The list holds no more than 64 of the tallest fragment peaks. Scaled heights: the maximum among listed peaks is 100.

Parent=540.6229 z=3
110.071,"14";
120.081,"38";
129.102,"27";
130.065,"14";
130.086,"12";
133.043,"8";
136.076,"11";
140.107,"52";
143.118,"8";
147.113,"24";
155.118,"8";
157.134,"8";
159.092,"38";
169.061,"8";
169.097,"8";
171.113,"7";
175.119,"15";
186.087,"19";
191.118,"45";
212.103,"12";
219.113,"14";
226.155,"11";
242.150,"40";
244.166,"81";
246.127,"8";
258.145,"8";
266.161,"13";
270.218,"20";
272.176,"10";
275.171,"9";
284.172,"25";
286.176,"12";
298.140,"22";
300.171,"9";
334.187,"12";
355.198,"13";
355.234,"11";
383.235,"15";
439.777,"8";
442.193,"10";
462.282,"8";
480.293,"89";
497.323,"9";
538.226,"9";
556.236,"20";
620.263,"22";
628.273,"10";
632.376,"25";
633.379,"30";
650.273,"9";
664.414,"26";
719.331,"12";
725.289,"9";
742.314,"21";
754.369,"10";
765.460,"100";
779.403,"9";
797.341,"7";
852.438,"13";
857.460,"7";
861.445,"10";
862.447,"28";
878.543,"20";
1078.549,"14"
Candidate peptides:
* NPDTQWITK[+56.0262]PVHK [probable, 90%]
Mods: propionylation on K9
Molecular formula: C74H114N20O21
Theoretical neutral mass: 1618.8467 Da
Intensity explained: 42%
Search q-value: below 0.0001
Protein match: Large ribosomal subunit protein eL15 (RPL15, P61313)
Position in protein: 145-157
Organism: Homo sapiens
Stretches of unproven order: N1-P2, D3-Q5
Explained peaks:
- 110.071: immonium H
- 129.102: y1-H2O
- 130.086: y1-NH3
- 147.113: y1
- 159.092: immonium W
- 212.103: b2
- 266.161: y2-H2O
- 284.172: y2
- 334.187: internal PVH
- 383.235: y3
- 439.777: y7 2+
- 442.193: internal PDTQ
- 462.282: y4-H2O
- 480.293: y4
- 538.226: b5-H2O
- 556.236: b5
- 628.273: internal PDTQW
- 664.414: y5
- 725.289: b6-NH3
- 742.314: b6
- 765.460: y6
- 878.543: y7

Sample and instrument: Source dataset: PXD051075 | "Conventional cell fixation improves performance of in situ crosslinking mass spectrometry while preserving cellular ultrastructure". Species listed for the study: Escherichia coli and Homo sapiens. Live, formaldehyde-fixed or fixed+permeabilized A549 cells labeled with 1 mM NHS ester for 30 min, Tris-quenched, formaldehyde reversed by boiling, SP3 cleanup, trypsin digest, C18 ZipTip; nanoLC C18 50 cm, Orbitrap Eclipse DDA stepped HCD. Conditions of this sample: strain: A549; material: cells; treatment: 4% formaldehyde fixation; dose: 1 mM labeling reagent; time: 30 min labeling; medium: Ham's F-12K with 10% FBS. Proteins were digested with trypsin. Instrument used: Orbitrap Eclipse. Fragmentation used: HCD.